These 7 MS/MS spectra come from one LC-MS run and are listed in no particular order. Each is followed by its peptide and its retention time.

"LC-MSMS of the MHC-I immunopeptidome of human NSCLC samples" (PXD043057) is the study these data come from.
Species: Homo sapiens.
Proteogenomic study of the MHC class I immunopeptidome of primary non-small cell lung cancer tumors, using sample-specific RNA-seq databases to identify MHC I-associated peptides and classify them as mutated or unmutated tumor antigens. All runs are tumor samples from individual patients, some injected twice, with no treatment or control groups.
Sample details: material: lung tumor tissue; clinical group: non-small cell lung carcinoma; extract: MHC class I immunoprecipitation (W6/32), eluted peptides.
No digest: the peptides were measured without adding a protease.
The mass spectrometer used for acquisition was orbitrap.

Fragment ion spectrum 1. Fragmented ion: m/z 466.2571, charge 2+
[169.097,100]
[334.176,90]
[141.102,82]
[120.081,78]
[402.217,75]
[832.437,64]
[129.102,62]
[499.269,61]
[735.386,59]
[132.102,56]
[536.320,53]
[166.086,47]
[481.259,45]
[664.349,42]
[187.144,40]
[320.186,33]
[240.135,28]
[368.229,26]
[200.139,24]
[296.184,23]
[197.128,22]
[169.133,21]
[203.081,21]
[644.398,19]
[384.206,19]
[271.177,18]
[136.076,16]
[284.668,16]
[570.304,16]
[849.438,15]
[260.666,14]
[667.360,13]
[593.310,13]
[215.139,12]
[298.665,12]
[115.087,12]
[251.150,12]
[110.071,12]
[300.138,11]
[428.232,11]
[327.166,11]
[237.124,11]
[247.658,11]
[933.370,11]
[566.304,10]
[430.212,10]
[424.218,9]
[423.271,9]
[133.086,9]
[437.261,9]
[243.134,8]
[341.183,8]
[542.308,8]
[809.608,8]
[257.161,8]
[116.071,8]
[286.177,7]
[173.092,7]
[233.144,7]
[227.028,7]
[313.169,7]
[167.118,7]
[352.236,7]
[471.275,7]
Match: VPAAKMPAF
Assignment confidence: high, 99%
Peak identities:
166.086  y1
237.124  y2
334.176  y3
593.310  y5
664.349  y6
735.386  y7
832.437  y8
197.128  b2
169.133  a2
240.135  internal PAA
271.177  internal AAK
300.138  internal MPA
368.229  internal PAAK
402.217  internal AAKM
428.232  internal AKMP
499.269  internal PAAKM
120.081  Imm-F
RT: 49.8 min

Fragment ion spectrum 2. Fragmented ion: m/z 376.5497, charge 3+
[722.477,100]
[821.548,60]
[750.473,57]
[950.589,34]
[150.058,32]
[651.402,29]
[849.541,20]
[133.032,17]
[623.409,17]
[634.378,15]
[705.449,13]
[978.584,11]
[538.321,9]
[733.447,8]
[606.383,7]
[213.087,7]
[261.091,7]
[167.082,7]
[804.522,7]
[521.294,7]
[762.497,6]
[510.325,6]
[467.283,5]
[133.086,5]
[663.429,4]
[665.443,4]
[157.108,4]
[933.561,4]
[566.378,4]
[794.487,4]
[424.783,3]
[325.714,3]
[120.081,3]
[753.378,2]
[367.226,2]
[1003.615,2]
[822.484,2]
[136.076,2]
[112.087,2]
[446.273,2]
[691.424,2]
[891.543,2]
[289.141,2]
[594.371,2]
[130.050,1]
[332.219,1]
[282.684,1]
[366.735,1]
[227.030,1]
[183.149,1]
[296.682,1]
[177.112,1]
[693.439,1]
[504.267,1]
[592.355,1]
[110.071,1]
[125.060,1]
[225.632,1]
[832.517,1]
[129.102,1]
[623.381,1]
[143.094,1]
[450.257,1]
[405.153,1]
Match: RPGRALVVEM
Assignment confidence: high, 99%
Peak identities:
150.058  y1
467.283  b4
538.321  b5
651.402  b6
750.473  b7
849.541  b8
978.584  b9
261.091  y2-H2O
450.257  b4-NH3
225.632  b4-NH3^2
521.294  b5-NH3
634.378  b6-NH3
733.447  b7-NH3
366.735  b7-H2O^2
367.226  b7-NH3^2
832.517  b8-NH3
510.325  a5
623.409  a6
722.477  a7
821.548  a8
950.589  a9
594.371  internal PGRALV
112.087  Imm-R-NH3
RT: 43.4 min

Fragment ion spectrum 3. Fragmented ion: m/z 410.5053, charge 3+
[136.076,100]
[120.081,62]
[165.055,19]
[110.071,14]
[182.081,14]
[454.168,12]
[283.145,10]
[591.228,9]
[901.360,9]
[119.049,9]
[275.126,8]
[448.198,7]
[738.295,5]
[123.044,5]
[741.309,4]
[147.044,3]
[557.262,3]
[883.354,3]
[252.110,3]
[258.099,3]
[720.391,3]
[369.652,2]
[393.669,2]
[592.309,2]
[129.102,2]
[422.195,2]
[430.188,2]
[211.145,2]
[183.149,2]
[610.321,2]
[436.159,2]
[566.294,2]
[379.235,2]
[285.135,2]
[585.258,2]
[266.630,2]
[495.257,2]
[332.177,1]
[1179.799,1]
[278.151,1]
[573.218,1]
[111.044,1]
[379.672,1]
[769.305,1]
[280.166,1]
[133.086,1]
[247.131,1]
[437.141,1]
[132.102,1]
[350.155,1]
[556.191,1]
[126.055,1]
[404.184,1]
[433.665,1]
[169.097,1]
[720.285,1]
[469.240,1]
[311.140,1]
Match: YFHHNSDFY
Assignment confidence: high, 99%
Peak identities:
182.081  y1
311.140  b2
448.198  b3
585.258  b4
350.155  b5^2
393.669  b6^2
901.360  b7
430.188  b3-H2O
769.305  b6-NH3
883.354  b7-H2O
283.145  a2
557.262  a4
247.131  internal HH-CO
252.110  internal HN
275.126  internal HH
285.135  internal FH
422.195  internal FHH
454.168  internal HNSD
110.071  Imm-H
120.081  Imm-F
136.076  Imm-Y
RT: 36.8 min

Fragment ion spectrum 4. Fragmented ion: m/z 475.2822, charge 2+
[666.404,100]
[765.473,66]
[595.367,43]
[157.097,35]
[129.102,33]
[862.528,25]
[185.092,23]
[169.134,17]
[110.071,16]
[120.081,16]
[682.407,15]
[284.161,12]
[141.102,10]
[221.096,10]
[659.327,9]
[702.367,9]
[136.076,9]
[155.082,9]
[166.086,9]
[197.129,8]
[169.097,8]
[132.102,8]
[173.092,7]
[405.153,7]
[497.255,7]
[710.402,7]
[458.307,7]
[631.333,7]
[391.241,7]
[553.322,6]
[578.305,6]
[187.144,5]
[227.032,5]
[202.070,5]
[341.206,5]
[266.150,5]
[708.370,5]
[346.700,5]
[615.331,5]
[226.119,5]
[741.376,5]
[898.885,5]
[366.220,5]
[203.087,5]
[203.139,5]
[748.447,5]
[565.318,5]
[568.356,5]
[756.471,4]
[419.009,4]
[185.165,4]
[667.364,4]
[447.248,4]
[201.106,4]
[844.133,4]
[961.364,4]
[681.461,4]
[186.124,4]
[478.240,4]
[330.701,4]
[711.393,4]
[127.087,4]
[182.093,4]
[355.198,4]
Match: SPVAHRVAL
Assignment confidence: high, 99%
Peak identities:
132.102  y1
203.139  y2
458.307  y4
595.367  y5
666.404  y6
765.473  y7
862.528  y8
185.092  b2
284.161  b3
355.198  b4
748.447  y7-NH3
266.150  b3-H2O
631.333  b6-NH3
157.097  a2
169.134  internal PV-CO
197.129  internal PV
110.071  Imm-H
RT: 30.3 min

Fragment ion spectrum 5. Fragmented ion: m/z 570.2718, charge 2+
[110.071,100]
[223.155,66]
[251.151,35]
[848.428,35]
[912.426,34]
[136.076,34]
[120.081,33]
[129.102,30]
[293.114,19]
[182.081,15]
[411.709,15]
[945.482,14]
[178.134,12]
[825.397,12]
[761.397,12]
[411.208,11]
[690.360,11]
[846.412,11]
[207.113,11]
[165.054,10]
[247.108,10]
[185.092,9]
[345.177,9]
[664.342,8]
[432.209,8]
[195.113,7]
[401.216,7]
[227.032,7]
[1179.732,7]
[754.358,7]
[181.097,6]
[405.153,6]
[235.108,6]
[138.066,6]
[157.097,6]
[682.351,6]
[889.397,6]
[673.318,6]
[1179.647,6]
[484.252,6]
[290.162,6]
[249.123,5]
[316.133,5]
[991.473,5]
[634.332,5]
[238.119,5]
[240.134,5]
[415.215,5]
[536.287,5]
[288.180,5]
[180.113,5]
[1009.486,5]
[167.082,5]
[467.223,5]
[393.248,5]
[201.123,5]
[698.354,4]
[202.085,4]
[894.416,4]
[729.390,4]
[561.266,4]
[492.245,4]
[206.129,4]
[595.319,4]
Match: HISEKSFEY
Assignment confidence: high, 99%
Peak identities:
182.081  y1
673.318  y5
889.397  y7
251.151  b2
467.223  b4
595.319  b5
682.351  b6
415.215  b7^2
293.114  y2-H2O
664.342  b6-H2O
223.155  a2
561.266  parent-H2O^2
201.123  internal IS
207.113  internal SF-CO
235.108  internal SF
345.177  internal SEK
432.209  internal SEKS
492.245  internal EKSF
110.071  Imm-H
120.081  Imm-F
136.076  Imm-Y
RT: 36.7 min

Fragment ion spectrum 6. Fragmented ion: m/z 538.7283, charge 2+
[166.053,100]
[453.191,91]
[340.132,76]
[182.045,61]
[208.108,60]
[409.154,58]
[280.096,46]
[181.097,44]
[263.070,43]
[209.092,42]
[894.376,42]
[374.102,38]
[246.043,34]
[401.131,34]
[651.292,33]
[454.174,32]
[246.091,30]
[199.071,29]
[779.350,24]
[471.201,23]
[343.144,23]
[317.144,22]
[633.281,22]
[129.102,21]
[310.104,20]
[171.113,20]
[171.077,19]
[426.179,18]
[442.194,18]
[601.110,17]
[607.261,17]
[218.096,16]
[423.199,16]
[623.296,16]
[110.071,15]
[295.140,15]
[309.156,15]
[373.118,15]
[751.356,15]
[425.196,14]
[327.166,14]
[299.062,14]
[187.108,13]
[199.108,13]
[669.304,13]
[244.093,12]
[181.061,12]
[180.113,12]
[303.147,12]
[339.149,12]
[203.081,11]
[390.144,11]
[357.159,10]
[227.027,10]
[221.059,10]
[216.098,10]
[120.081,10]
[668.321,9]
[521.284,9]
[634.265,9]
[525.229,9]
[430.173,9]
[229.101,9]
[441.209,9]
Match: QPMNPTQNM(+15.99)
Assignment confidence: high, 99%
Peak identities:
166.053  y1
280.096  y2
357.159  b3
471.201  b4
669.304  b6
216.098  y2-CH4SO
263.070  y2-NH3
390.144  y3-H2O
208.108  b2-H2O
209.092  b2-NH3
339.149  b3-H2O
340.132  b3-NH3
453.191  b4-H2O
454.174  b4-NH3
651.292  b6-H2O
779.350  b7-H2O
894.376  b8-NH3
171.113  internal PT-CO
181.097  internal PT-H2O
199.108  internal PT
218.096  internal MN-CO
229.101  internal PM
246.091  internal MN
309.156  internal PTQ-H2O
327.166  internal PTQ
343.144  internal PMN
441.209  internal NPTQ
RT: 17.8 min

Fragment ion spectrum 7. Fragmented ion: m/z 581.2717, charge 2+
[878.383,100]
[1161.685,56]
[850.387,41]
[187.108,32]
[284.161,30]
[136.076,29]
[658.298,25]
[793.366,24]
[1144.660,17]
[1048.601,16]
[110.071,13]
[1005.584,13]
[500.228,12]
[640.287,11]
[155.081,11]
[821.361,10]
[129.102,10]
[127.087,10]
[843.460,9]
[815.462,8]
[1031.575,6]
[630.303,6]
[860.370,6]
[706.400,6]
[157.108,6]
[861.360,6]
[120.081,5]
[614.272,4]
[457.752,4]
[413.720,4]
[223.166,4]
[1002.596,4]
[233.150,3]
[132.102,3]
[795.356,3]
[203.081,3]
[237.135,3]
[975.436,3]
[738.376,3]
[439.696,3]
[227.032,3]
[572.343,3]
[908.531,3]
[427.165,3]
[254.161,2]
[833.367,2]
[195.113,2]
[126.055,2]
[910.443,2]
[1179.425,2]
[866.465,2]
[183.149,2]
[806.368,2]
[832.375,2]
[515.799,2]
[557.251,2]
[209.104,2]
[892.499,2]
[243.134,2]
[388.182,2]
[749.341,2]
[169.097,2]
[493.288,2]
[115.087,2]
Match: RPMDGTYGPPA
Assignment confidence: high, 99%
Peak identities:
187.108  y2
284.161  y3
254.161  b2
500.228  b4
557.251  b5
658.298  b6
821.361  b7
878.383  b8
439.696  b8^2
975.436  b9
169.097  y2-H2O
237.135  b2-NH3
640.287  b6-H2O
860.370  b8-H2O
861.360  b8-NH3
630.303  a6
793.366  a7
850.387  a8
127.087  internal GP-CO
155.081  internal GP
195.113  internal PP
136.076  Imm-Y
RT: 28.4 min